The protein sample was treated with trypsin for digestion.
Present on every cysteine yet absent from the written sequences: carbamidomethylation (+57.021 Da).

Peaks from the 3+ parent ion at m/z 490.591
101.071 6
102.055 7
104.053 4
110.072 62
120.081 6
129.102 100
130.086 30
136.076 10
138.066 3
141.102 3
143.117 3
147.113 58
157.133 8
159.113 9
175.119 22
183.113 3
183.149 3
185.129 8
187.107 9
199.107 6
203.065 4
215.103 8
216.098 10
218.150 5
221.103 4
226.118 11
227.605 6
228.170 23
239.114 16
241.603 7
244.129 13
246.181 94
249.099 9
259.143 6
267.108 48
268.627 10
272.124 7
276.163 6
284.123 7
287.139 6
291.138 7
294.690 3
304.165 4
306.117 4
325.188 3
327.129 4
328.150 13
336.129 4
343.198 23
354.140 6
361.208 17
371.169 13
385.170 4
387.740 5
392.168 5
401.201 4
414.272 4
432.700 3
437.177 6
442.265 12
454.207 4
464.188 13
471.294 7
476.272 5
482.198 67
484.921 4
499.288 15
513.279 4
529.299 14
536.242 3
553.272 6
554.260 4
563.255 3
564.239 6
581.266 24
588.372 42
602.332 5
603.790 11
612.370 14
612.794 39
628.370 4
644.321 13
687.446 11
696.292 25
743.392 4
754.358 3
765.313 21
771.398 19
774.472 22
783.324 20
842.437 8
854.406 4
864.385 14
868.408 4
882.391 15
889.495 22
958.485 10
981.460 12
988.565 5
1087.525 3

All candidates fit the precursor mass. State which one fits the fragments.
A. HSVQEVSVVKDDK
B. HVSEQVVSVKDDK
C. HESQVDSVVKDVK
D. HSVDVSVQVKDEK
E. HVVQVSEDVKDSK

C (HESQVDSVVKDVK). b and y ions matched to peaks: 4 for A, 4 for B, 23 for C, 1 for D and 1 for E.

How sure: 99%
Assigned peaks:
101.071,Q immonium
102.055,E immonium
110.072,H immonium
129.102,y1-H2O+
130.086,y1-NH3+
147.113,y1+
159.113,SV-CO internal
187.107,SV internal
203.065,DS internal
215.103,VD internal
216.098,SQ internal
228.170,y2-H2O+
239.114,a2+
241.603,b4++
244.129,KD internal
246.181,y2+
249.099,b2-H2O+
267.108,b2+
291.138,b5++
294.690,y5++
336.129,b3-H2O+
343.198,y3-H2O+
354.140,b3+
361.208,y3+
387.740,y7++
392.168,b7++
401.201,VDSV internal
414.272,SVVK internal
432.700,b8-H2O++
442.265,VVKD internal
454.207,a4+
464.188,b4-H2O+
471.294,y4-H2O+
482.198,b4+
484.921,parent-NH3+++
553.272,a5+
563.255,b5-H2O+
564.239,b5-NH3+
581.266,b5+
588.372,y5+
602.332,y11++
603.790,b11-H2O++
612.794,b11++
687.446,y6+
696.292,b6+
765.313,b7-H2O+
774.472,y7+
783.324,b7+
864.385,b8-H2O+
882.391,b8+
889.495,y8+
981.460,b9+
988.565,y9+